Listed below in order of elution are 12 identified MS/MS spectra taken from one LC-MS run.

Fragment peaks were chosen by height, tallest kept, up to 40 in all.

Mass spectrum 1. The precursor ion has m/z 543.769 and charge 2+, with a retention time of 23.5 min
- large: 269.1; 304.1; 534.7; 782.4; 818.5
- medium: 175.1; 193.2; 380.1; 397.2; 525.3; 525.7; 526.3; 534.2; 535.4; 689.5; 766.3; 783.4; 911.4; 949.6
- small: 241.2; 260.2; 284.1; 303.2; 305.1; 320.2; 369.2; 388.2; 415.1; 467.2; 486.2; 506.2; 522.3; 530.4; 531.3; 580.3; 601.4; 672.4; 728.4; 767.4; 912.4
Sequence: HMESAATLAR
Reliability: 0.99
Peaks accounted for:
534.7 precursor-H2O++
818.5 y8
269.1 b2
949.6 y9
689.5 y7
175.1 y1
380.1 b3-H2O
531.3 y5
672.4 y7-NH3
728.4 b7
241.2 a2
467.2 b4-H2O

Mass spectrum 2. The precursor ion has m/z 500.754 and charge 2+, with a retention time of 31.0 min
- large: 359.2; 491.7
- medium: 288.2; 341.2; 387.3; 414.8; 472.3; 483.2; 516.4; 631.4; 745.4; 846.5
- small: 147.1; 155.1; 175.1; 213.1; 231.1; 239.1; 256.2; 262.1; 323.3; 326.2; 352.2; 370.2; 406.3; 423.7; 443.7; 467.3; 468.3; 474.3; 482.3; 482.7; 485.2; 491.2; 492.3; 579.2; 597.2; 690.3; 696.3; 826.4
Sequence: GPTNDEVLR
Reliability: 0.99
Peaks accounted for:
491.7 precursor-H2O++
414.8 y7-H2O++
745.4 y6
516.4 y4
846.5 y7
288.2 y2
631.4 y5
387.3 y3
472.3 y8++
175.1 y1
485.2 b5
256.2 b3
423.7 y7++
826.4 b8
239.1 b3-NH3
597.2 b6-NH3
696.3 b7-NH3
467.3 b5-H2O
155.1 b2
352.2 b4-H2O

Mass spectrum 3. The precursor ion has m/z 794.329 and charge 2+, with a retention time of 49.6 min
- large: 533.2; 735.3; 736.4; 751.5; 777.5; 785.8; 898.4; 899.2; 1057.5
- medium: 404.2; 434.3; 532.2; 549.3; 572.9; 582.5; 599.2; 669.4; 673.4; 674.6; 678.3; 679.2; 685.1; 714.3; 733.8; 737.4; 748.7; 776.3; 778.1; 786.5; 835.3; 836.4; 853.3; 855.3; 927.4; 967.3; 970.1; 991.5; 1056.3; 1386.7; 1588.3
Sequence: ATEMVSAYGEDDSGR
Reliability: 0.90
Peaks accounted for:
735.3 y7
898.4 y8
785.8 precursor-H2O++
736.4 y7 isotope
1056.3 y10
532.2 b5
434.3 y4
853.3 b8
678.3 y6
549.3 y5

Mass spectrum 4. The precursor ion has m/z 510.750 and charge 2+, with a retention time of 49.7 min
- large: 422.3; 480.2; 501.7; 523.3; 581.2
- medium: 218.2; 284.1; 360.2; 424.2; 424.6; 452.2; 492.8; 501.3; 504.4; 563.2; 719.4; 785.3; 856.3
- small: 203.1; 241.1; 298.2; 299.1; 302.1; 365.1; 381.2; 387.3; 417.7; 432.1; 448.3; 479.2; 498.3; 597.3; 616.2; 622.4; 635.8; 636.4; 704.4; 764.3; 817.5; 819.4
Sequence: EGDPVTGFAK
Reliability: 0.99
Peaks accounted for:
523.3 y5
501.7 precursor-H2O++
480.2 b5-H2O
422.3 y4
581.2 b6-H2O
360.2 y7++
719.4 y7
218.2 y2
856.3 b9-H2O
785.3 b8-H2O
284.1 b3-H2O
817.5 y8-NH3
302.1 b3
498.3 b5
381.2 b4-H2O
365.1 y3
417.7 y8++
622.4 y6

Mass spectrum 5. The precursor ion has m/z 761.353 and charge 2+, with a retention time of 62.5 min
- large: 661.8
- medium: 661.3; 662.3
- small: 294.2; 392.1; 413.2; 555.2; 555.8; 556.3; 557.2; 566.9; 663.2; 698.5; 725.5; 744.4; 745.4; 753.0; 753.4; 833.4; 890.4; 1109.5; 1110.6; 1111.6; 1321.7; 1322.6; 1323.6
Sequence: SLPDPSTTDNAEFK
Reliability: 0.90
Peaks accounted for:
661.3 y12++
1109.5 y10
294.2 y2
413.2 b4

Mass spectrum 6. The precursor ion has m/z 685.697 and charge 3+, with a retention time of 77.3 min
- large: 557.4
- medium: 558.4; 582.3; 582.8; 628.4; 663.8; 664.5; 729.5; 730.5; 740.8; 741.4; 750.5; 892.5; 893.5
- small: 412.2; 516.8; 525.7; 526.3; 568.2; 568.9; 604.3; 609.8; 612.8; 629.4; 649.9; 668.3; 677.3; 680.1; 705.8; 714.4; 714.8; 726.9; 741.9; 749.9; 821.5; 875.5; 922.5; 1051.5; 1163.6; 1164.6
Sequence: IVDEHQVTQIYTAPTAIR
Reliability: 0.90
Peaks accounted for:
557.4 y5
558.4 y5 isotope
729.5 y7
628.4 y6
730.5 y7 isotope
892.5 y8
582.3 b10++
663.8 b11++
740.8 b13-H2O++
629.4 y6 isotope
525.7 b9++
821.5 b7
714.8 b12++
749.9 b13++
922.5 b8
516.8 b9-H2O++
1163.6 b10

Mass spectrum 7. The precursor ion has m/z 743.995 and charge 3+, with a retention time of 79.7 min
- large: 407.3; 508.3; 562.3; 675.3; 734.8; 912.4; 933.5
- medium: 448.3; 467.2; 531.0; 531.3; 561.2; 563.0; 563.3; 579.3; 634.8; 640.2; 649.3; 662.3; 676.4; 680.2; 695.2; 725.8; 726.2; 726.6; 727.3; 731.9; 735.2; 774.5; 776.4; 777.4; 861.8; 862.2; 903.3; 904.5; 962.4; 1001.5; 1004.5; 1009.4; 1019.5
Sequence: HDAPDDGGPFGC[Carbamidomethyl]APSQLTPYK
Reliability: 0.90
Peaks accounted for:
407.3 y3
933.5 y8
912.4 b18++
508.3 y4
861.8 b17++
467.2 y8++
649.3 b13++
1004.5 y9
903.3 b18-H2O++
1009.4 b10
640.2 b13-H2O++

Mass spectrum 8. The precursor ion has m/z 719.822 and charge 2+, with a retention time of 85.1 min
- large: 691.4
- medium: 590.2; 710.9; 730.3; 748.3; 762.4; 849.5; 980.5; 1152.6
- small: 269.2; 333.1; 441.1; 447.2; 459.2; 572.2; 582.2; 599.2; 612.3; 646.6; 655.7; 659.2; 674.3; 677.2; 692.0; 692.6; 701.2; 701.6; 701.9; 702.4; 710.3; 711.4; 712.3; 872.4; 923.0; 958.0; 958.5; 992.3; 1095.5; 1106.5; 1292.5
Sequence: GASAGDMSAPFNWK
Reliability: 0.99
Peaks accounted for:
691.4 y5
748.3 b9
849.5 y7
762.4 y6
730.3 b9-H2O
1152.6 y10
710.9 precursor-H2O++
980.5 y8
590.2 b7
677.2 b8
655.7 y12++
659.2 b8-H2O
1106.5 b12
333.1 y2
572.2 b7-H2O
447.2 y3
1095.5 y9
612.3 y11++
459.2 b6
441.1 b6-H2O
269.2 b4-H2O
992.3 b11
674.3 y5-NH3

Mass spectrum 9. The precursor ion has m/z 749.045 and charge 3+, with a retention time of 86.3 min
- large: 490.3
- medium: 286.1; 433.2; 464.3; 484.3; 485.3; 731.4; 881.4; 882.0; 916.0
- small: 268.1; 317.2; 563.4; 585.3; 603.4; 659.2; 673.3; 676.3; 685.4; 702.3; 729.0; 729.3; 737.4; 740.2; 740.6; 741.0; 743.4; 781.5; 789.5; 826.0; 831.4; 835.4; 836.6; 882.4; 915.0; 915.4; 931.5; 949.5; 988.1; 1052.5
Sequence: AAELVTTLEERQDLDDSIAR
Reliability: 0.90
Peaks accounted for:
484.3 b5
881.4 y15++
931.5 y16++
729.0 b13++
676.3 y6
831.4 y14++
1052.5 y18++
743.4 precursor-H2O+++
781.5 b8-H2O
585.3 b6
789.5 y7

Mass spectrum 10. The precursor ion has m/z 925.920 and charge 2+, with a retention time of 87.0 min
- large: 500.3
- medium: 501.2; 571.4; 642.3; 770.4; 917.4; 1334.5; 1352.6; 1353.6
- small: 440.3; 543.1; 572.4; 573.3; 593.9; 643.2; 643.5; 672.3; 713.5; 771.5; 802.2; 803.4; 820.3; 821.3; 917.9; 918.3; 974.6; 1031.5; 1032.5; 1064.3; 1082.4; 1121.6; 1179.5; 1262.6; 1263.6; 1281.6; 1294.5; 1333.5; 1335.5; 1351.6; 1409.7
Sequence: GGGLSADDFGGFGAAAPGGGGR
Reliability: 0.90
Peaks accounted for:
500.3 y6
501.2 y6 isotope
571.4 y7
917.4 y11
642.3 y8
770.4 y10
1351.6 b16
572.4 y7 isotope
1031.5 y13
771.5 y10 isotope
803.4 b9-NH3
1333.5 b16-H2O
802.2 b9-H2O
820.3 b9
974.6 y12
1262.6 b15-H2O
713.5 y9
643.2 y8 isotope

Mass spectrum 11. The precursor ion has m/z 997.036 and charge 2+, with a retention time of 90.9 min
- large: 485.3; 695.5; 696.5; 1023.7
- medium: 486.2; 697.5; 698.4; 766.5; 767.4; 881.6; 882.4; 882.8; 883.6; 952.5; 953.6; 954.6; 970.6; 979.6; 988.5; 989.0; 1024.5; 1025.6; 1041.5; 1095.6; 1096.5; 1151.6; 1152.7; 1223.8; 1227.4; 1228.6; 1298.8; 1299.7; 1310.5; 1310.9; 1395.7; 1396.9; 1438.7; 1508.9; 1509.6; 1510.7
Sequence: LSEILQSAGAAADAPLPGGVR
Reliability: 0.90
Peaks accounted for:
485.3 y5
695.5 y7
1023.7 y11
766.5 y8
1508.9 b16
486.2 y5 isotope
952.5 y10
1095.6 b12-NH3
882.4 b9-NH3
970.6 b10
1298.8 b14
1041.5 b11
1096.5 b12-NH3 isotope
1395.7 b15
881.6 y9 or b9-H2O
1151.6 y13
1396.9 b15 isotope

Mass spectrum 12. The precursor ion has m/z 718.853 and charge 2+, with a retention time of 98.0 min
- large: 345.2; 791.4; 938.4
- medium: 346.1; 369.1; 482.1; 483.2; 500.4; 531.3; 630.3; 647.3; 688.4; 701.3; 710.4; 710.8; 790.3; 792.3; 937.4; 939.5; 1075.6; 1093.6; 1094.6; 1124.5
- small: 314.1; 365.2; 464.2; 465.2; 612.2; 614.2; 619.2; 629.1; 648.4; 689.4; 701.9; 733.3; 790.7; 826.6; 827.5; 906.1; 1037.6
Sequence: EALSVFGSDWPTK
Reliability: 0.99
Peaks accounted for:
791.4 b8
345.2 y3
937.4 y8
790.3 y7
647.3 b6
482.1 b5-H2O
500.4 b5
531.3 y4
792.3 b8 isotope
314.1 b3
733.3 y6

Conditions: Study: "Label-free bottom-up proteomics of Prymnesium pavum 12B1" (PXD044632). Sample species: Prymnesium parvum. Recorded for this sample: strain: 12B1; material: lyophilized cell pellet; extract: tryptic peptides (urea/SDS lysate). Digestion protease: trypsin. The fragmentation method was CID, and the measurements were made on Orbitrap Fusion. Fragment masses are of low resolution, good to about 0.5 m/z.